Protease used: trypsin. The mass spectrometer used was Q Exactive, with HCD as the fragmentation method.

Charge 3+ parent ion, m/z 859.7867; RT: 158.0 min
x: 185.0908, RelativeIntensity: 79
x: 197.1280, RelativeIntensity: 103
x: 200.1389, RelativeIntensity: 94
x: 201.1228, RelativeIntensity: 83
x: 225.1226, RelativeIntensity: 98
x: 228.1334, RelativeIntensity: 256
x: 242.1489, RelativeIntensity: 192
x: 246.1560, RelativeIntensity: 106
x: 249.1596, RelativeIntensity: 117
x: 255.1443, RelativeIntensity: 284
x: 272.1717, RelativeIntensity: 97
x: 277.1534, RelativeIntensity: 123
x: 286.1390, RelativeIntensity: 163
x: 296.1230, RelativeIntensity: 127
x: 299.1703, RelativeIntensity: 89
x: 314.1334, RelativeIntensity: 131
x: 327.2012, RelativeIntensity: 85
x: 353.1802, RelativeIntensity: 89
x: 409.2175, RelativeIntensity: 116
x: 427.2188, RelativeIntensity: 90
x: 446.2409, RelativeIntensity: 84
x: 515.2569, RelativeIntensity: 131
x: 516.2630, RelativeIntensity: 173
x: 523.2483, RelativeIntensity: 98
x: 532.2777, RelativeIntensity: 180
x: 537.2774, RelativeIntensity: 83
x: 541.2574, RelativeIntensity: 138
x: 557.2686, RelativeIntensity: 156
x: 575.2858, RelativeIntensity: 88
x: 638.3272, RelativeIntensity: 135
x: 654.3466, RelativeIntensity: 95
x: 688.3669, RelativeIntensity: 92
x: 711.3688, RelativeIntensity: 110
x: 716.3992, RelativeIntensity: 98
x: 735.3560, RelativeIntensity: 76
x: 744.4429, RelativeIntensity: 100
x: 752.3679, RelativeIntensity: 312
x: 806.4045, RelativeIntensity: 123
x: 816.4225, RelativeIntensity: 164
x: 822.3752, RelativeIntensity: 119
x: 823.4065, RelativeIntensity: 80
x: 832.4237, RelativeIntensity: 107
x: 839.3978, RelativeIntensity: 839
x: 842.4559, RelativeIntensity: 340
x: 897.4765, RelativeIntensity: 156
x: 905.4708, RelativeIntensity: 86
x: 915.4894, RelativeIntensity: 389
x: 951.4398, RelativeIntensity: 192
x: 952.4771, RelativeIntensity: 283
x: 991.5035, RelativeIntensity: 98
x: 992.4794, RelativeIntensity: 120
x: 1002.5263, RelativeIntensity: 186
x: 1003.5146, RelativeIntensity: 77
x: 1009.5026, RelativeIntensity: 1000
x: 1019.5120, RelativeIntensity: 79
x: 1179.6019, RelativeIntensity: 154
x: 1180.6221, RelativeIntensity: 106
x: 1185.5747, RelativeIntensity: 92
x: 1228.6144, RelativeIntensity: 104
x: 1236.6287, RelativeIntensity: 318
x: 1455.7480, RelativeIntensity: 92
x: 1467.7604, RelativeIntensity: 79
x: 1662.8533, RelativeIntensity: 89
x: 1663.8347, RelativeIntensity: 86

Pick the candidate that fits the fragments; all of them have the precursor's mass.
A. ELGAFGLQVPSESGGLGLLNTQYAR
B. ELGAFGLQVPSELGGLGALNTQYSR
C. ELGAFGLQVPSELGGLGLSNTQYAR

Candidate C.

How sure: probable, 90%
Peaks accounted for: y2 = 246.1560 | y3 = 409.2175 | y4 = 537.2774 | y5 = 638.3272 | y6 = 752.3679 | y7 = 839.3978 | y8 = 952.4771 | y9 = 1009.5026 | y11 = 1179.6019 | y12 = 1236.6287 | y16 = 1662.8533 | b6 = 575.2858 | b7 = 688.3669 | b8 = 816.4225 | b9 = 915.4894 | b12 = 1228.6144 | b15 = 1455.7480 | y7-NH3 = 822.3752 | y9-H2O = 991.5035 | y9-NH3 = 992.4794 | y16-NH3++ = 823.4065 | b2-H2O = 225.1226 | b4-H2O = 353.1802 | b6-H2O = 557.2686 | b9-H2O = 897.4765 | internal-PS = 185.0908 | internal-VP = 197.1280 | internal-QV-CO = 200.1389 | internal-LS = 201.1228 | internal-QV = 228.1334 | internal-LQ = 242.1489 | internal-PSE-H2O = 296.1230 | internal-GLQ = 299.1703 | internal-PSE = 314.1334 | internal-PSEL = 427.2188 | internal-FGLQ = 446.2409 | internal-PSELGG = 541.2574